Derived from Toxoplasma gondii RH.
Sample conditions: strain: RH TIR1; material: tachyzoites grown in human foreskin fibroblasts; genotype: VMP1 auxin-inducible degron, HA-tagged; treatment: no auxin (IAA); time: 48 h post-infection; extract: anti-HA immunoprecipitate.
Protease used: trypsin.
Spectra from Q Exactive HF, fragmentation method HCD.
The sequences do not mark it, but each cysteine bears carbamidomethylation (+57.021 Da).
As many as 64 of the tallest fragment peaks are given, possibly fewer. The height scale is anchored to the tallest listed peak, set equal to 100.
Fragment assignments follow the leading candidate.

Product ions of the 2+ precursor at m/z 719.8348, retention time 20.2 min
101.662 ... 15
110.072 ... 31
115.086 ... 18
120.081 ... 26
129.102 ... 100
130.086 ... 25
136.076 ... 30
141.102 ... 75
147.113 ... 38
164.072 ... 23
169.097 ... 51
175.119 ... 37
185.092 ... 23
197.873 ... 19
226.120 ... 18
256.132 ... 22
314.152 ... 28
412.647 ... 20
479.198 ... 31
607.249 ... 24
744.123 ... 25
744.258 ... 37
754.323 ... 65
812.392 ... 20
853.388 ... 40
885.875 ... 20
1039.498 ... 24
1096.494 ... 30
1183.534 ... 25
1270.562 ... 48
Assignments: 147.113 [y1]; 479.198 [y4]; 607.249 [y5]; 754.323 [y6]; 853.388 [y7]; 1039.498 [y9]; 1096.494 [y10]; 1183.534 [y11]; 1270.562 [y12]; 169.097 [b2]; 256.132 [b3]; 129.102 [y1-H2O]; 130.086 [y1-NH3]; 141.102 [a2]; 185.092 [int. PS]; 120.081 [immonium F]
Best match: APSSGSVVFQCGDK
Match confidence: 0.99
Next best: none
Formula: C60H95N17O22S
Calculated mass: 1437.6558 Da
Precursor error: -0.5 ppm
Intensity explained: 66%
Cleavages seen: 9 of 13
From protein: SRS34A (BN1205_018330, A0A0F7V1Z5)
Position in protein: 47-60
Stretches of unproven order: A1-P2, S6-V7, C11-D13